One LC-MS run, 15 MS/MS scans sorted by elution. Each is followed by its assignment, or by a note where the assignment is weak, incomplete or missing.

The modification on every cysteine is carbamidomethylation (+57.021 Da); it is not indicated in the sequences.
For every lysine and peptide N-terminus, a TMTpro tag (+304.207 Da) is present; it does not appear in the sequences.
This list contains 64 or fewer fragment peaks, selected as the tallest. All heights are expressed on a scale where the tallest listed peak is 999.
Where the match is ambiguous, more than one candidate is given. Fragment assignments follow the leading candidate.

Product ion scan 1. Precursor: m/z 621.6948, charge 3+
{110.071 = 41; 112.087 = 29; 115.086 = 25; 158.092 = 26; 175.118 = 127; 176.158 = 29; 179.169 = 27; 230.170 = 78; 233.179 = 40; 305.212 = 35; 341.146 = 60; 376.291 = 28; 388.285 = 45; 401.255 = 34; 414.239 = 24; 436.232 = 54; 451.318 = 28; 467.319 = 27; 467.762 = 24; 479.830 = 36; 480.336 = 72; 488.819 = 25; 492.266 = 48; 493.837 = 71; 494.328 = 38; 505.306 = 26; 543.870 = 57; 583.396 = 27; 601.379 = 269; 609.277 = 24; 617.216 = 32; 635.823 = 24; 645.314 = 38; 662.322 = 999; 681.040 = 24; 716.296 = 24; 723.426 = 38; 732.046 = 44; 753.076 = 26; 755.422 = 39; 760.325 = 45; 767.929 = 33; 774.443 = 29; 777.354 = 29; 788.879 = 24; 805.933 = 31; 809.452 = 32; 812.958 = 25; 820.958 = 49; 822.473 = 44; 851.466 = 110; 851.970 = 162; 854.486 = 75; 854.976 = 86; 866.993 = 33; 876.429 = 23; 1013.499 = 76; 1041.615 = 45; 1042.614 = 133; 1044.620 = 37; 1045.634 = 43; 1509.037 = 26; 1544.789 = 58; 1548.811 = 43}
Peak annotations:
- 110.071: immonium H
- 112.087: immonium R-17
- 158.092: y1-17
- 175.118: y1
- 305.212: tag ion
- 341.146: int(PEN)
- 436.232: y3
- 494.328: b3^2+
- 543.870: b4^2+
- 601.379: b5^2+
- 662.322: y5
- 760.325: y6-17
- 777.354: y6
- 876.429: y7
- 1013.499: y8
Peptide: KLHVDPENFR
Confidence in the match: 0.99
Bond coverage: 6 of 9; Order not shown by the fragments: K1-L2, P6-E7, N8-F9

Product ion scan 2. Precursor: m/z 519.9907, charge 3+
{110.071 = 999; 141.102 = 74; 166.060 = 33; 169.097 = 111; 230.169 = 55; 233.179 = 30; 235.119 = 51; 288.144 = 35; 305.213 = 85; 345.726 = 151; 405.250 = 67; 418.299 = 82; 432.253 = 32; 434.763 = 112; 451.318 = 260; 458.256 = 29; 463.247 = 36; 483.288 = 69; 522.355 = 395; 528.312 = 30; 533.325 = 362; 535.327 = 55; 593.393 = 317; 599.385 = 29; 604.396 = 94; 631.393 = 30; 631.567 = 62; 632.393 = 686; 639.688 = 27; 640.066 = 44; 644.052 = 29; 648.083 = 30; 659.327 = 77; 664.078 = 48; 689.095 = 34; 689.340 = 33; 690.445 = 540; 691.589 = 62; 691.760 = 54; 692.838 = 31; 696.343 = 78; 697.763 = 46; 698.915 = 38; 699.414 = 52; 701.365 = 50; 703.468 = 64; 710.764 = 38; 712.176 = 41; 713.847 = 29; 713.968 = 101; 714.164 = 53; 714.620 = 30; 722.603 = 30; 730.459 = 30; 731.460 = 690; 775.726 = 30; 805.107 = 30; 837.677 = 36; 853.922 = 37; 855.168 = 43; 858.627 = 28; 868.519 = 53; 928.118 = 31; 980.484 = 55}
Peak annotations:
- 110.071: immonium H
- 141.102: int(PA-28)
- 169.097: int(PA)
- 235.119: int(HP)
- 305.213: tag ion
- 345.726: y4^2+
- 418.299: b1
- 434.763: b5^2+
- 451.318: y1
- 483.288: b6^2+
- 522.355: y2
- 533.325: b2
- 593.393: y3
- 604.396: a3
- 632.393: b3
- 690.445: y4
- 703.468: a4
- 731.460: b4
- 868.519: b5
Peptide: LDVVHPAAK
Confidence in the match: 0.99
Bond coverage: 8 of 8; Order not shown by the fragments: none

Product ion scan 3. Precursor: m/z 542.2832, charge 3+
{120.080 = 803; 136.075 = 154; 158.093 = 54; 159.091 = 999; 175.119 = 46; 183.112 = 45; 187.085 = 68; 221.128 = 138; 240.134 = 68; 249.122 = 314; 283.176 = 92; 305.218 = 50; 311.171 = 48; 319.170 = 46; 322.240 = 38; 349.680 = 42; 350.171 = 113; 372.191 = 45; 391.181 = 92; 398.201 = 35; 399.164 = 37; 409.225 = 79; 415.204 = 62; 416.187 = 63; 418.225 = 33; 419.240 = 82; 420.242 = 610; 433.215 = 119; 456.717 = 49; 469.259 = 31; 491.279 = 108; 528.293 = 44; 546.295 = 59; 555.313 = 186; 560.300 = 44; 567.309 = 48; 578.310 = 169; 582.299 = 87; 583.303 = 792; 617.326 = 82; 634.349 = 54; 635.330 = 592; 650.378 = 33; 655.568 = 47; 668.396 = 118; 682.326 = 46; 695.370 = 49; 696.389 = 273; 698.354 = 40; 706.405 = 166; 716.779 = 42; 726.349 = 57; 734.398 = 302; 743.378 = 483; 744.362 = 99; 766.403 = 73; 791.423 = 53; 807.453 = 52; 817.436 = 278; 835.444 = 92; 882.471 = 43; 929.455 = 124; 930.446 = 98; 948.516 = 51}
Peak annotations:
- 136.075: immonium Y
- 158.093: y1-17
- 159.091: immonium W
- 175.119: y1
- 311.171: int(NT[Dehydrated]L)
- 319.170: y3
- 372.191: y7^2+
- 398.201: int(T[Dehydrated]LNS)
- 415.204: y4-18
- 416.187: y4-17
- 420.242: b1
- 433.215: y4
- 456.717: y8-17^2+
- 528.293: y5-18
- 546.295: y5
- 555.313: a2
- 583.303: b2
- 668.396: a3
- 696.389: b3
- 726.349: y7-17
- 743.378: y7
- 882.471: b4
- 929.455: y8
Peptide: DYIWNT[Dehydrated]LNSGR
Confidence in the match: 0.85
Bond coverage: 8 of 10; Order not shown by the fragments: N5-T6, S9-G10

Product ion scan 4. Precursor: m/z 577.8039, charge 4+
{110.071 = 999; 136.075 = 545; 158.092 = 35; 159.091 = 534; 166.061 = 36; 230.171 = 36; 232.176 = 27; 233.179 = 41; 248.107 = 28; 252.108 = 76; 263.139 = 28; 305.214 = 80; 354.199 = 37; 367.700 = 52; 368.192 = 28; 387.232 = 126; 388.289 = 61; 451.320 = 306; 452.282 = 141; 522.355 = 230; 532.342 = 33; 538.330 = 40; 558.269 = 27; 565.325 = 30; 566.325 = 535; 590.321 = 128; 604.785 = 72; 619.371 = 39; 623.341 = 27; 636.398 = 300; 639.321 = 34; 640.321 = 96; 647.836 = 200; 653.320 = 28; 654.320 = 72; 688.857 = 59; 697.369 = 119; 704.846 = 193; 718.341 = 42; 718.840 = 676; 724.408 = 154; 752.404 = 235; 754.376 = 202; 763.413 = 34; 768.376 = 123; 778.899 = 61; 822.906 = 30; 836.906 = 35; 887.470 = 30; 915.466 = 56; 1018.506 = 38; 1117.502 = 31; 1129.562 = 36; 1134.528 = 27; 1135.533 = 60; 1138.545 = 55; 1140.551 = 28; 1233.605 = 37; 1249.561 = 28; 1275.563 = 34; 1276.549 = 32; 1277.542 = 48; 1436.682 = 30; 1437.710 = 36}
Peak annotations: none
Peptide: no peptide assigned

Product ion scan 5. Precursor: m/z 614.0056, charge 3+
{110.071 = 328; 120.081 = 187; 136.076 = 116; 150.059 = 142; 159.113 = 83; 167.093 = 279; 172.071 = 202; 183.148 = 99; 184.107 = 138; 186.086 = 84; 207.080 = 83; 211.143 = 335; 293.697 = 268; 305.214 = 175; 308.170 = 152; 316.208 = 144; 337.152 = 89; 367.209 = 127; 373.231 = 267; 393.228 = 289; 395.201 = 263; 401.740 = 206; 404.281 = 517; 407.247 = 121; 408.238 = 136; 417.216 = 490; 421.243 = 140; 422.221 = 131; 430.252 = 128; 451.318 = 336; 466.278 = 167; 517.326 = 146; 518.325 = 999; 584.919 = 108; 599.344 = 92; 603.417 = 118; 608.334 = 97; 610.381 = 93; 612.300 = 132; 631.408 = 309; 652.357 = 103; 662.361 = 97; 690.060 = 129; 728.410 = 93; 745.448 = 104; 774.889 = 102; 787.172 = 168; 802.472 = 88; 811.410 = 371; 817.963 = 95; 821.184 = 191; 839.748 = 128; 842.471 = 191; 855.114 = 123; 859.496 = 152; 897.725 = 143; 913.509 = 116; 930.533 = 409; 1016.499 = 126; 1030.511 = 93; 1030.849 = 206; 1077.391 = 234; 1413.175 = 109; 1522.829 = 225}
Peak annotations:
- 110.071: immonium H
- 150.059: y1
- 186.086: int(GGA)
- 207.080: y2
- 305.214: tag ion
- 308.170: int(LGH)
- 395.201: int(SLGH)
- 404.281: b1
- 417.216: y4
- 518.325: b2
- 603.417: a3
- 608.334: precursor-17^3+
- 631.408: b3
- 745.448: b4
- 802.472: b5
- 811.410: y8
- 842.471: b6-17
- 859.496: b6
- 913.509: b7-17
- 930.533: b7
Peptide: VNINGGAVSLGHPIGM
Confidence in the match: 0.99
Bond coverage: 11 of 15; Order not shown by the fragments: S9-H12, P13-I14

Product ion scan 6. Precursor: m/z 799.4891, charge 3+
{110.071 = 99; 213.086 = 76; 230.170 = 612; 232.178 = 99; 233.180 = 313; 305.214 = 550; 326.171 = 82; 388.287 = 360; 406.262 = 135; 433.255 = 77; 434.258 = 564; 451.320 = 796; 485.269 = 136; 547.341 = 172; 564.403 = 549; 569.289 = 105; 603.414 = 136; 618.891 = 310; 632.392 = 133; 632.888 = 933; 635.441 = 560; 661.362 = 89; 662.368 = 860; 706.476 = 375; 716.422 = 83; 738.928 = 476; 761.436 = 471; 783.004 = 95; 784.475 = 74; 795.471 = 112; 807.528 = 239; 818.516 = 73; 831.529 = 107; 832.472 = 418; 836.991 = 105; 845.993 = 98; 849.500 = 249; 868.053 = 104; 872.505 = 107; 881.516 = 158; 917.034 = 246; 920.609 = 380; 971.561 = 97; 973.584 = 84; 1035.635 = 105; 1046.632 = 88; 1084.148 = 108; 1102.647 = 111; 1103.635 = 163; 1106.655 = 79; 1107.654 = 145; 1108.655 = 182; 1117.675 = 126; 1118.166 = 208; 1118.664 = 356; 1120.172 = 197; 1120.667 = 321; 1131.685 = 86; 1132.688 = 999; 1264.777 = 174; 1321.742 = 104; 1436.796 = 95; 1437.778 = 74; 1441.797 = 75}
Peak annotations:
- 213.086: int(PD)
- 305.214: tag ion
- 326.171: int(PDL)
- 406.262: a1
- 434.258: b1
- 451.320: y1
- 547.341: b2
- 564.403: y2
- 569.289: int(PDLTAA)
- 603.414: int(VAK)
- 632.888: b6^2+
- 635.441: y3
- 662.368: b3
- 706.476: y4
- 716.422: int(AKPD)
- 738.928: b8^2+
- 761.436: b4
- 783.004: y9^2+
- 795.471: b9^2+
- 807.528: y5
- 818.516: y10^2+
- 832.472: b5
- 836.991: b10-18^2+
- 845.993: b10^2+
- 868.053: y11^2+
- 872.505: b11-18^2+
- 881.516: b11^2+
- 917.034: b12^2+
- 920.609: y6
- 973.584: b13^2+
- 1035.635: y7
- 1132.688: y8
- 1264.777: b6
Peptide: ELDVAKPDLTAALK
Confidence in the match: 0.99
Bond coverage: 13 of 13; Order not shown by the fragments: none

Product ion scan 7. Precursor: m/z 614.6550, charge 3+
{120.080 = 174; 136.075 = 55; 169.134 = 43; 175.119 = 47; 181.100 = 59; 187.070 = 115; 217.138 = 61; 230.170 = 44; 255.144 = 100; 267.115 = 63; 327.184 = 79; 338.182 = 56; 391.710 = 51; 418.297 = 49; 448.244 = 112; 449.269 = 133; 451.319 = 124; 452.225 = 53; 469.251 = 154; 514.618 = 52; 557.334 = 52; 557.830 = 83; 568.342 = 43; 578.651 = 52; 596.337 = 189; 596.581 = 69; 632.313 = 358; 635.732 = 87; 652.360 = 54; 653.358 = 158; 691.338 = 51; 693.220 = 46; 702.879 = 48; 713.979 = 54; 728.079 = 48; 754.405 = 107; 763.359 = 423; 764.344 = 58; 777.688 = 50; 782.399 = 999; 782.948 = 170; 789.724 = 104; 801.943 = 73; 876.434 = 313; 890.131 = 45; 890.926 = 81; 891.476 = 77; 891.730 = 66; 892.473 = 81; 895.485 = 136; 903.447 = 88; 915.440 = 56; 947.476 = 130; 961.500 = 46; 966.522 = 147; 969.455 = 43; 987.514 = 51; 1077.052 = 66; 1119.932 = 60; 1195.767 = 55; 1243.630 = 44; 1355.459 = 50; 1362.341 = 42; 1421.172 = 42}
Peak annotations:
- 120.080: immonium F
- 136.075: immonium Y
- 175.119: y1
- 187.070: int(GE)
- 255.144: y2-17
- 338.182: y3-17
- 449.269: b2
- 452.225: y4-17
- 469.251: y4
- 568.342: a3
- 596.337: b3
- 632.313: y5
- 653.358: b4
- 754.405: a5
- 763.359: y6
- 782.399: b5
- 876.434: y7
- 895.485: b6
- 947.476: y8
- 966.522: b7
Peptide: GSFGELALMYNT[Dehydrated]PR
Confidence in the match: 0.90
Bond coverage: 10 of 13; Order not shown by the fragments: G1-S2, N11-P13

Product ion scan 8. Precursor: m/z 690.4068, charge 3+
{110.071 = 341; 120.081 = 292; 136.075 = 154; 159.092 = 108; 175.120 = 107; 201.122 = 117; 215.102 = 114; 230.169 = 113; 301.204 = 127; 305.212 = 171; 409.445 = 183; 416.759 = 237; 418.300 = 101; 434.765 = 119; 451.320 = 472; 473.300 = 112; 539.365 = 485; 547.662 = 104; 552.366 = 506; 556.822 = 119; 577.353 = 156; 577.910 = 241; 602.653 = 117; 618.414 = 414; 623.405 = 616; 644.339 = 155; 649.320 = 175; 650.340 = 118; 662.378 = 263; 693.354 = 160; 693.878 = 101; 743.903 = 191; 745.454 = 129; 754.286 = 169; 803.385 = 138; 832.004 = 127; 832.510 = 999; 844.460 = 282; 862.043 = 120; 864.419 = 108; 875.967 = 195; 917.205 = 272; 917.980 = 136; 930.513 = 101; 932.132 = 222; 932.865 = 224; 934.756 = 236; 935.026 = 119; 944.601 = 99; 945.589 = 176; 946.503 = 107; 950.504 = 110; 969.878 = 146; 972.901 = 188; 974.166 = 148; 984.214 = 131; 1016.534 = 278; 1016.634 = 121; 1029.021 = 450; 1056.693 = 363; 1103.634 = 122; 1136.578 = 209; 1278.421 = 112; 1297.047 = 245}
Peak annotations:
- 305.212: tag ion
- 418.300: b1
- 451.320: y1
- 552.366: y2
- 618.414: b3
- 623.405: y3
- 832.510: b5
- 945.589: b6
- 1016.634: b7
Peptide: LSLVDLAGSERATK with an M+1 precursor
Confidence in the match: 0.90
Bond coverage: 8 of 13; Order not shown by the fragments: S2-L3, V4-D5, G8-R11

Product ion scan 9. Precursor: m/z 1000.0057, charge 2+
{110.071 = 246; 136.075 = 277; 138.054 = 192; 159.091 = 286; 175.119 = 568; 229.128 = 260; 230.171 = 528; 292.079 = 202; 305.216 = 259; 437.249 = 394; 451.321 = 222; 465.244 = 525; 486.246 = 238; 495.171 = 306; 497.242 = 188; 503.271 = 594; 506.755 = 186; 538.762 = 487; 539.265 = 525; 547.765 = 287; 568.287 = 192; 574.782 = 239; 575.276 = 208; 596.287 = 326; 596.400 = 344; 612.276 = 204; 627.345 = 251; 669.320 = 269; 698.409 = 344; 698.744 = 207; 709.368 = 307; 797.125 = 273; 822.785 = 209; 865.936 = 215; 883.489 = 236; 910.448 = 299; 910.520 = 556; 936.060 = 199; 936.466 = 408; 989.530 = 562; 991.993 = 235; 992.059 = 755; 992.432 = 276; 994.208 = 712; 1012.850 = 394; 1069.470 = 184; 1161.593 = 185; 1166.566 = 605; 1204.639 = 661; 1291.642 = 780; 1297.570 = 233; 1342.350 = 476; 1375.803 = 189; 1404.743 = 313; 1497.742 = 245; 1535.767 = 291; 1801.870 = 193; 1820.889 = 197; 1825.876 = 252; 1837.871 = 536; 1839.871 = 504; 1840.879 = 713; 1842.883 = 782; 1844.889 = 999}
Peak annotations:
- 159.091: immonium W
- 175.119: y1
- 229.128: y2-17
- 305.216: tag ion
- 437.249: a1
- 465.244: b1
- 486.246: y4-17
- 503.271: y4
- 568.287: a2
- 596.287: b2
- 709.368: b3
- 910.448: b5
Peptide: CMLSNTTAIAEAWAR
Confidence in the match: 0.80

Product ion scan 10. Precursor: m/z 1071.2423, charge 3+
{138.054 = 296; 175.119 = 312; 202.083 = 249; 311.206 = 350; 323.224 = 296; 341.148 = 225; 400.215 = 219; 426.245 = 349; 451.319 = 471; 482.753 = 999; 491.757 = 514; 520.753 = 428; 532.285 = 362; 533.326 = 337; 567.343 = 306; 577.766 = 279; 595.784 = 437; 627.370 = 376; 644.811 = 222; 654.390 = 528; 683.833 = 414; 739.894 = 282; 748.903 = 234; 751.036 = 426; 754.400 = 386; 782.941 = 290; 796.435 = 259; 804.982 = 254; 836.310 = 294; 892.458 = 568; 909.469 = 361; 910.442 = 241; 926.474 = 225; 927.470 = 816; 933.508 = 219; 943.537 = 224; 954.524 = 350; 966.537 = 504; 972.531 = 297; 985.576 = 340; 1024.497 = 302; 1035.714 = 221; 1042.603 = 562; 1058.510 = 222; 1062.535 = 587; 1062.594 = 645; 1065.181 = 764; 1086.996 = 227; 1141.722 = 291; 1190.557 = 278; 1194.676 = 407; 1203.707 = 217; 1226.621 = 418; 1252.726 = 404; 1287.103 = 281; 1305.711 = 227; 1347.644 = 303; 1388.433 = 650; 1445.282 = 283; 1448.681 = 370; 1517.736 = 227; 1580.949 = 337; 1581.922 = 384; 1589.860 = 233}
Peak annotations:
- 451.319: y1
- 533.326: b2
- 1194.676: b8
Peptide: DLYANTVLSGGTTMYPGIADRMQK with an M+1 precursor
Confidence in the match: 0.50

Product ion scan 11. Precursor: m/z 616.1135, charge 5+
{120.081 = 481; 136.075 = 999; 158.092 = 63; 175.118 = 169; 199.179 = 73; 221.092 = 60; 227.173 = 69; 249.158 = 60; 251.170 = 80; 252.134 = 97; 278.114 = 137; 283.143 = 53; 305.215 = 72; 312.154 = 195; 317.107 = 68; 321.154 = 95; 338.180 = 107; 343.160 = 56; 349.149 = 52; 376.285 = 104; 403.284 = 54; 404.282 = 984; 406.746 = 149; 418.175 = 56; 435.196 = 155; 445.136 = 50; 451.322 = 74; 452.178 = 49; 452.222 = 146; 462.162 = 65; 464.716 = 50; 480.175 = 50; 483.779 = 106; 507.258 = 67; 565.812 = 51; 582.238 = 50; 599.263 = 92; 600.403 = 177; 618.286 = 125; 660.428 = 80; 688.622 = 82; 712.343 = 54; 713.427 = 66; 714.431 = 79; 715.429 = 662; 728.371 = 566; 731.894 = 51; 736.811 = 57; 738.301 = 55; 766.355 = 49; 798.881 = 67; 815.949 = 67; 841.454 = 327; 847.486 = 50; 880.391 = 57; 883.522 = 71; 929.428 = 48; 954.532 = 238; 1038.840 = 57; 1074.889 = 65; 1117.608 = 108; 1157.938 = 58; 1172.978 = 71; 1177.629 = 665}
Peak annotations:
- 120.081: immonium F
- 136.075: immonium Y
- 158.092: y1-17
- 175.118: y1
- 199.179: int(II-28)
- 221.092: int(YG)
- 227.173: int(II)
- 278.114: int(YN)
- 305.215: tag ion
- 312.154: int(PVD)
- 317.107: int(GGDS)
- 321.154: y2-17
- 338.180: y2
- 349.149: int(YGQ)
- 376.285: a1
- 404.282: b1
- 435.196: y3-17
- 452.222: y3
- 600.403: b3
- 618.286: int(PATYGQ)
- 715.429: b4
- 728.371: y5
- 798.881: y13^2+
- 841.454: y6
- 883.522: b6
- 954.532: y7
- 1117.608: y8
Peptide: VPVDPATYGQFYGGDSYIILYNYR with an M+1 precursor
Confidence in the match: 0.99
Bond coverage: 12 of 23; Order not shown by the fragments: P2-V3, P5-A6, T7-F11, Y12-S16, L20-Y21

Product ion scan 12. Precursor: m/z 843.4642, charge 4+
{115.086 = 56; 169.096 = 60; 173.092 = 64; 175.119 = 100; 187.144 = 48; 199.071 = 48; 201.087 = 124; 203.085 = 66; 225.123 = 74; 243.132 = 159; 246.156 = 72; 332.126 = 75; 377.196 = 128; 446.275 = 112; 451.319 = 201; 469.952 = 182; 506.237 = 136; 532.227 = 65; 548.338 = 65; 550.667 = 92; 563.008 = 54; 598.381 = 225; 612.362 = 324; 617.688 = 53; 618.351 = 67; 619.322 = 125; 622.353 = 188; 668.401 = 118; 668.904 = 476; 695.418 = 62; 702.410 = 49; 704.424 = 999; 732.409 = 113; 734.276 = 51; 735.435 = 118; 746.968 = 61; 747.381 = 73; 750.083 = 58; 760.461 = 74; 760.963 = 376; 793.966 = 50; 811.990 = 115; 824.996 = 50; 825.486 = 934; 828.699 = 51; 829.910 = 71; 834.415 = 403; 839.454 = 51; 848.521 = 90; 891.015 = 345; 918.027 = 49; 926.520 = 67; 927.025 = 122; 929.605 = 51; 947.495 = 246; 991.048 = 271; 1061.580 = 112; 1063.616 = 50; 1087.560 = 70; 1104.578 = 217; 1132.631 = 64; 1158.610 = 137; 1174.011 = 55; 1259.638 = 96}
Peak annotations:
- 173.092: int(TA)
- 175.119: y1
- 201.087: int(AE)
- 203.085: int(MA)
- 225.123: int(LE-18)
- 243.132: int(LE)
- 246.156: y2
- 332.126: int(EMA)
- 377.196: y3
- 506.237: y4
- 548.338: b4^2+
- 612.362: b5^2+
- 619.322: y5
- 668.904: b6^2+
- 695.418: b7-18^2+
- 704.424: b7^2+
- 747.381: y6
- 760.963: b8^2+
- 825.486: b9^2+
- 834.415: y7
- 891.015: b10^2+
- 926.520: b11^2+
- 927.025: b11^2+ isotope
- 947.495: y8
- 991.048: b12^2+
Peptide: KTQEQLALEMAELTARISQLEMAR with an M+2 precursor
Confidence in the match: 0.80
Close rivals: KTQEQLALEMAELTARISQ[Deamidated]LEMAR with an M+1 precursor (0.10)
Either deamidation, or the instrument picked a heavier isotope.

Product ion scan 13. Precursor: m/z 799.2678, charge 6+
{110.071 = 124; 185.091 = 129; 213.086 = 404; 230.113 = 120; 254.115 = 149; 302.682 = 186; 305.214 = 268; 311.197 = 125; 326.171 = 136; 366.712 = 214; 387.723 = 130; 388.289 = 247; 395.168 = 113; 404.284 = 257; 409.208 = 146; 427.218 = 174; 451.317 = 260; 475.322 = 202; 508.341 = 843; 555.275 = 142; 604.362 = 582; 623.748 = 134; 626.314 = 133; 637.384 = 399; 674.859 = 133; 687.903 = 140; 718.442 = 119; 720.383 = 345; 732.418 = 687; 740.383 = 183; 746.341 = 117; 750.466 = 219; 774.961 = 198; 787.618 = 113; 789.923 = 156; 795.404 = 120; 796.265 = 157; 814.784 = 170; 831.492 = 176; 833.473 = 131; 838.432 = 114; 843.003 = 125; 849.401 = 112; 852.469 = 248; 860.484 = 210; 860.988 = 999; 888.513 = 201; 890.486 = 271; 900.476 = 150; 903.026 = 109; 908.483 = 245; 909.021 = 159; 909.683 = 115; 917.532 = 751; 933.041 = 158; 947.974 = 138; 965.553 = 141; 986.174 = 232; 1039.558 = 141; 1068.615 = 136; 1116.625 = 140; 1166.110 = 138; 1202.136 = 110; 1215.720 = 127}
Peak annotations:
- 110.071: immonium H
- 185.091: int(PS)
- 213.086: int(PD)
- 230.113: int(TQ)
- 305.214: tag ion
- 326.171: int(DIP)
- 395.168: int(EQH)
- 404.284: b1
- 427.218: int(PDLT)
- 451.317: y1
- 475.322: b2
- 508.341: y2
- 555.275: int(PDLTQ)
- 604.362: b3
- 626.314: int(PDLTQA)
- 637.384: y3
- 718.442: int(GIDK)
- 720.383: int(DKGD)
- 732.418: b4
- 750.466: y4
- 774.961: b9^2+
- 796.265: precursor-17^6+
- 831.492: b5
- 852.469: b11-17^2+
- 860.988: b11^2+
- 888.513: b6
- 908.483: y13^2+
- 909.021: b12-17^2+
- 917.532: b12^2+
- 965.553: y6
- 986.174: y24^3+
- 1116.625: b8
- 1166.110: y18^2+
- 1215.720: y8
Peptide: VAEQVGIDKGDIPDLTQAPSSLMETLEQHLNTLEGK with an M+1 precursor
Confidence in the match: 0.98
Bond coverage: 18 of 35; Order not shown by the fragments: I7-D8, G10-D11, P13-A18, P19-M23, E24-Q28, H29-L30, N31-T32

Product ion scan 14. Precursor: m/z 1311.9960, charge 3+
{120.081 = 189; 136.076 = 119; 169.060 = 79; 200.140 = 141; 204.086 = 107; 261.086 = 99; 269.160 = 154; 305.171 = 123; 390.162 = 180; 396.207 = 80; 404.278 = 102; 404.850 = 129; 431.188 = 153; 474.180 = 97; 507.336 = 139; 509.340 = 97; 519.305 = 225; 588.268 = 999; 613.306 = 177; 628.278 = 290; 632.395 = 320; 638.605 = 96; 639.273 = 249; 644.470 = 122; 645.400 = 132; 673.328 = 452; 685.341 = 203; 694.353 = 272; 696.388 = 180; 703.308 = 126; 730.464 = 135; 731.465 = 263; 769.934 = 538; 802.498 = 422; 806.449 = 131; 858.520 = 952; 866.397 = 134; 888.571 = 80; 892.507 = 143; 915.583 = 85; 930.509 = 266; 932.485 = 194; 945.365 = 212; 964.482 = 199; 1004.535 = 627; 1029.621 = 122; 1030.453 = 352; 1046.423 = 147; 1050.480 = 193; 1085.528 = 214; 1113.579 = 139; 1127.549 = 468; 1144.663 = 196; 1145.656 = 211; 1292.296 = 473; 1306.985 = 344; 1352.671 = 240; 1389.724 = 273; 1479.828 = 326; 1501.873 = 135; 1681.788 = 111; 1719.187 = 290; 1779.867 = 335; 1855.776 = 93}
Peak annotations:
- 120.081: immonium F
- 136.076: immonium Y
- 404.278: b1
- 519.305: b2
- 632.395: b3
- 645.400: y3
- 685.341: y9-17^2+
- 731.465: b4
- 802.498: b5
- 915.583: b6
- 930.509: y6-18
- 1029.621: b7
- 1144.663: b8
- 1501.873: b11
- 1779.867: y12
Peptide: VDIVAINDPFIDLNYM[Oxidation]VYMFQYDSTHGK with an M+1 precursor
Confidence in the match: 0.55
Close rivals: VDIVAINDP[Oxidation]FIDLNYMVYMFQYDSTHGK with an M+1 precursor (0.15); VDIVAINDPFIDLNYMVYM[Oxidation]FQYDSTHGK with an M+1 precursor (0.15)
Localization is not certain.

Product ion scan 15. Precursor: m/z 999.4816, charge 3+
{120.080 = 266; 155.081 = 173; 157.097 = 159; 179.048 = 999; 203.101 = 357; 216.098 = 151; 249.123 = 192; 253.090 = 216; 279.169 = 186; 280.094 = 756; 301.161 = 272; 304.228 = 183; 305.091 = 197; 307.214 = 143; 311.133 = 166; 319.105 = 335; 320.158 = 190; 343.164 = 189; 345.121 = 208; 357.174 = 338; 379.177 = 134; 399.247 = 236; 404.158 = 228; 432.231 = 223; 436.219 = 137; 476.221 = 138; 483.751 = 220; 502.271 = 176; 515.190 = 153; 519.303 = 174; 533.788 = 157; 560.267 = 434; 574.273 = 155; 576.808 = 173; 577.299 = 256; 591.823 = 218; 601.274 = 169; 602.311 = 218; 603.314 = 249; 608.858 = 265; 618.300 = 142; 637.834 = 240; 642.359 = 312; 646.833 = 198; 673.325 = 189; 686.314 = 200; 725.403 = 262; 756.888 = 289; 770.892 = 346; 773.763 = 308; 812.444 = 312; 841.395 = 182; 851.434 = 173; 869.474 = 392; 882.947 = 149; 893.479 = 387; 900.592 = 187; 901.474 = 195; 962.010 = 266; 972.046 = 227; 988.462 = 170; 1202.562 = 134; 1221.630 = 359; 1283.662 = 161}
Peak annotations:
- 120.080: immonium F
- 179.048: y1
- 280.094: y2
- 305.091: int(CSG)
- 343.164: int(GVAD)
- 404.158: int(SCGV)
- 476.221: y4-18
- 725.403: b3
- 812.444: b4
- 851.434: b5-18
- 1221.630: b9-18
Peptide: LFCSGPVSSATFLESCGVADLITTC
Confidence in the match: 0.60

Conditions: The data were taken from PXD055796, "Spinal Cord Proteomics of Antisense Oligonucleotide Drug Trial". The sample was prepared from Homo sapiens. Sample details: run type: fraction series; material: spinal cord tissue; extract: high-pH reversed-phase peptide fraction; fraction: 05. For digestion, trypsin was used. Spectra from Orbitrap Astral, fragmentation method HCD.